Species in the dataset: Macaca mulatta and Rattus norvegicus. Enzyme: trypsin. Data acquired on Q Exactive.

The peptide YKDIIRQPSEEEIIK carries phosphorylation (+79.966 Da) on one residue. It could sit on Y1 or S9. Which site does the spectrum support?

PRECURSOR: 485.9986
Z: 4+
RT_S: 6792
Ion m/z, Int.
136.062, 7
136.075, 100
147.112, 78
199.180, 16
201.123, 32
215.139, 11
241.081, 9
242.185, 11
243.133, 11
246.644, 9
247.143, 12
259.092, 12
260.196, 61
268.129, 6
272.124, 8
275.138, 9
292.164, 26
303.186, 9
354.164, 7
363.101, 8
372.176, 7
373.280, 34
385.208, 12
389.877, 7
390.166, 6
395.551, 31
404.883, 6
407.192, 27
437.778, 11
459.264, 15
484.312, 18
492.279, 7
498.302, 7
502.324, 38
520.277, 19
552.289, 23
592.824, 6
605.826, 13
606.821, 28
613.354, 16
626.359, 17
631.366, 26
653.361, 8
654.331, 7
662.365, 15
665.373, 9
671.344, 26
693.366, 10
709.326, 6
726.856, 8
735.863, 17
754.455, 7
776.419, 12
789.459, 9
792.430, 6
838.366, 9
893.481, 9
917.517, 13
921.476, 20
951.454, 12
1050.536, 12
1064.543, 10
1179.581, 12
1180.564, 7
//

The modification is assigned to S9: YKDIIRQPS[Phospho]EEEIIK. With the modification on S9 there is a fit to b(2) at 292.164, b(3) at 407.192 and b(4) at 520.277; with it on Y1 there is not.

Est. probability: 99%
Peak assignments:
  147.112 y(1) +K
  260.196 y(2) +I
  373.280 y(3) +I
  502.324 y(4) +E
  631.366 y(5) +E
  292.164 b(2) +YK
  407.192 b(3) +D
  520.277 b(4) +I
  789.459 b(6) +IR
  917.517 b(7) +Q
  459.264 b(7)²⁺
  242.185 y(2)-H2O
  484.312 y(4)-H2O
  613.354 y(5)-H2O
  605.826 y(10)-H3PO4²⁺
  662.365 y(11)-H3PO4²⁺
  776.419 y(13)-H3PO4²⁺
  275.138 b(2)-NH3
  390.166 b(3)-NH3
  606.821 b(10)-H3PO4²⁺
  671.344 b(11)-H3PO4²⁺
  735.863 b(12)-H3PO4²⁺
  492.279 a(4)
  215.139 EI-CO internal
  241.081 EE-H2O internal
  243.133 EI internal
  259.092 EE internal
  354.164 EEI-H2O internal
  372.176 EEI internal
  498.302 DIIR internal
  136.075 immonium Y